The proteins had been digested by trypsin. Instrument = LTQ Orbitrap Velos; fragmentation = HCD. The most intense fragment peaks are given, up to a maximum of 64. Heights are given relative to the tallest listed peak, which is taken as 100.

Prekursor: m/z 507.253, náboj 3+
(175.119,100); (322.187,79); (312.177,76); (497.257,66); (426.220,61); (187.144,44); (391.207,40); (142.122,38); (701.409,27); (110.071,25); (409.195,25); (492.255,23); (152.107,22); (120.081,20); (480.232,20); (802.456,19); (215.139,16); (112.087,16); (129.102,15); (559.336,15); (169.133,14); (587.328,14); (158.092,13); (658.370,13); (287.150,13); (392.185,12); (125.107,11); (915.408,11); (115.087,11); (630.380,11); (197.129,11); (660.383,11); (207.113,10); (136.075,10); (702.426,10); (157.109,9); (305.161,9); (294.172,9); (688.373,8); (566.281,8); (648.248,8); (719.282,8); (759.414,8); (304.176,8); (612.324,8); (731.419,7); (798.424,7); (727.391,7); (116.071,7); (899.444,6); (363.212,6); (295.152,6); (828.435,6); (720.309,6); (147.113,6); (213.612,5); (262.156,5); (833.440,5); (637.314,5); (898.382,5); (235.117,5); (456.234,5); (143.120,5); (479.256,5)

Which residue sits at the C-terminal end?
Arginine, symbol R.

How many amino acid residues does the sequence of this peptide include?
The peptide has 13 residues.

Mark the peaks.
175.119: y1; 312.177: y2; 426.220: y3; 213.612: y3++; 497.257: y4; 648.248: y5; 719.282: y6; 915.408: y8; 215.139: b2; 157.109: y1-H2O; 158.092: y1-NH3; 295.152: y2-NH3; 409.195: y3-NH3; 480.232: y4-NH3; 898.382: y8-NH3; 197.129: b2-H2O; 587.328: b5-H2O; 294.172: b5-H2O++; 187.144: a2; 304.176: FR internal; 391.207: SFR internal; 492.255: TSFR internal; 110.071: imm H; 112.087: imm R-NH3; 120.081: imm F

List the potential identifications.
1. LTSFRPVAC[+47.9847]ANHR - fairly confident

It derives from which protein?
Beta-crystallin A4 (Cryba4, Q9JJV0), residues 91 to 103.

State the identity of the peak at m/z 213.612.
What appears at m/z 213.612 is y3++, namely the last 3 residues (NHR), charge 2+.

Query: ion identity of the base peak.
That peak, m/z 175.119, is y1: the last residue (R), charge 1+.

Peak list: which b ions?
b2.